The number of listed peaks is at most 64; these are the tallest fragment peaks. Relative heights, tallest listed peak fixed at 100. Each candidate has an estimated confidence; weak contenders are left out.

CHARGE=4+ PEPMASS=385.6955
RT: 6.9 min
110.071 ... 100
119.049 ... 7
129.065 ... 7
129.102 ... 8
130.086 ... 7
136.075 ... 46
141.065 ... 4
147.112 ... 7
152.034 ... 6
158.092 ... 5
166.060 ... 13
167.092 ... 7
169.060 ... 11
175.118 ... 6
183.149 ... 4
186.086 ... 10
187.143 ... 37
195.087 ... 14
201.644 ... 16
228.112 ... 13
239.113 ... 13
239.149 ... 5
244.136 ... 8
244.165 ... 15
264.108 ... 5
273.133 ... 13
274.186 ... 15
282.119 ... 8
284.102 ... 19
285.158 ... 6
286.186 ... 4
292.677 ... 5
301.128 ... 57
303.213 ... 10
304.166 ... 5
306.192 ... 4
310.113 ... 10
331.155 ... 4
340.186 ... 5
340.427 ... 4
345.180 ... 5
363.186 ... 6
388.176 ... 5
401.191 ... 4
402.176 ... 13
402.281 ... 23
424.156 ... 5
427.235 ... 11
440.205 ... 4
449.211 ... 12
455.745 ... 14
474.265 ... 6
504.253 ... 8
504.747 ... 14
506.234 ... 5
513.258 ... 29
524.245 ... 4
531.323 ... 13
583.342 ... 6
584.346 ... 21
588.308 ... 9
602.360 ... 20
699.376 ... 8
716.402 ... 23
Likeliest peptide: YHTIN(+0.98)GHNAEVRK
ID confidence: 99%
PTMs: deamidation on N5; Formula: C66H102N22O21; Explained intensity: 67%; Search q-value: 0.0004; Measured neutral mass: 1538.753 Da; Residues the ladder does not order: Y1-H2
Ion assignments: 147.112 y1 | 303.213 y2 | 402.281 y3 | 201.644 y3++ | 531.323 y4 | 602.360 y5 | 716.402 y6 | 427.235 y7++ | 285.158 y7+++ | 455.745 y8++ | 304.166 y8+++ | 513.258 y9++ | 301.128 b2 | 402.176 b3 | 129.102 y1-H2O | 130.086 y1-NH3 | 286.186 y2-NH3 | 584.346 y5-H2O | 292.677 y5-H2O++ | 699.376 y6-NH3 | 504.253 y9-H2O++ | 504.747 y9-NH3++ | 273.133 a2 | 158.092 internal-NA-CO | 167.092 internal-GH-CO | 186.086 internal-NA | 195.087 internal-GH | 239.113 internal-HT | 310.113 internal-N(+0.98)GH | 424.156 internal-N(+0.98)GHN | 110.071 imm H | 136.075 imm Y

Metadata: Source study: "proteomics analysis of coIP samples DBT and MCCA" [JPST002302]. The sample is from Mus musculus. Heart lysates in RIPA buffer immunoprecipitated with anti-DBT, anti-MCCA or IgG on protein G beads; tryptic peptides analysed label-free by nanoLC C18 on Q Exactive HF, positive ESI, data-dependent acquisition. Sample details: genotype: wild type; treatment: anti-DBT antibody pull-down. The peptides come from proteins digested with trypsin. Method used for fragmentation: HCD.